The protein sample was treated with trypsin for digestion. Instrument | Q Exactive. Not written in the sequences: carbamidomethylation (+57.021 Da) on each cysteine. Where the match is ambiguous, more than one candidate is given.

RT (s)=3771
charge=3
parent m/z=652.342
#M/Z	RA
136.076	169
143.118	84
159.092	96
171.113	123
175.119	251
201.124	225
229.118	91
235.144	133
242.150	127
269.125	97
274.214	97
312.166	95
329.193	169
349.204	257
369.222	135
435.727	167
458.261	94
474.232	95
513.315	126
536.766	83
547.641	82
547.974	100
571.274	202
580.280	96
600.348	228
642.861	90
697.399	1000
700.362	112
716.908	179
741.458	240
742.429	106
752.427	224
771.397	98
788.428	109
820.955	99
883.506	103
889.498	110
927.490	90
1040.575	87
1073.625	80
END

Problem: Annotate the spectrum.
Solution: y1 175.119, y3 329.193, y5 513.315, y6 600.348, y7 697.399, y7 2+ 349.204, y9 883.506, b4 458.261, b7 2+ 435.727, b9 2+ 536.766, b10 2+ 580.280, y3-NH3 312.166, b10-H2O 2+ 571.274, int DL-CO 201.124, int DL 229.118

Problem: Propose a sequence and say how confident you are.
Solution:
1. KTDLFHQMASVPSALPGR [99%]
Probable second peptide in the scan: YVLGVAPEDLAR, charge 2, m/z 651.86; its peaks: y6 700.362, y7 771.397, y9 927.490, y10 1040.575